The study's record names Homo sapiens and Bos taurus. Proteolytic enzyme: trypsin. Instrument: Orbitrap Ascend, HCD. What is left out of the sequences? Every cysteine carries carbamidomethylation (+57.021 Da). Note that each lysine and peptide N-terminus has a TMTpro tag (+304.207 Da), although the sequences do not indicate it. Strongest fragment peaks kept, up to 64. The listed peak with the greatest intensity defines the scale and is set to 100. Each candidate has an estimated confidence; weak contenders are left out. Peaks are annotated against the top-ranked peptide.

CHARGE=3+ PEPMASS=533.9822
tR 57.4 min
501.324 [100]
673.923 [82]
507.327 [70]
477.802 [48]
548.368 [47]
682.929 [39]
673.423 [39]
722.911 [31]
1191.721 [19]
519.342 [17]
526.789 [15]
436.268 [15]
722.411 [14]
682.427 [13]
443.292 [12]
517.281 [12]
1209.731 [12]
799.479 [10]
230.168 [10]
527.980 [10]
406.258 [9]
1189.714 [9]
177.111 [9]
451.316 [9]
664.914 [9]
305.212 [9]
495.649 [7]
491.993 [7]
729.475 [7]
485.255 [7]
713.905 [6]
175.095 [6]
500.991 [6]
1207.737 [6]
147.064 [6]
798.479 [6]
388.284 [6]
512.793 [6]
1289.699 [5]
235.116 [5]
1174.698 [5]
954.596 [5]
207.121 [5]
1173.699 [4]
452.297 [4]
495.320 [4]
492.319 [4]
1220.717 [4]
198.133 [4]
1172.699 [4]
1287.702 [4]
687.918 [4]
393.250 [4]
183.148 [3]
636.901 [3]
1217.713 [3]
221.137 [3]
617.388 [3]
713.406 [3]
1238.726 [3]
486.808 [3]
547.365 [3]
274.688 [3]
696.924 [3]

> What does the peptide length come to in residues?
Residue count: 8.

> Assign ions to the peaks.
y1 451.316; y2 548.368; y2^2+ 274.688; b1 406.258; b2 519.342; b4 729.475; b5^2+ 443.292; b6^2+ 526.789; y3-H3PO4 617.388; y6-H3PO4^2+ 492.319; b6-H3PO4 954.596; b6-H3PO4^2+ 477.802; p-H3PO4^3+ 501.324; p-H2O^3+ 527.980; whole tag 305.212

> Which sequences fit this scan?
1. TLPIRS(ph)PK (confidence 99%)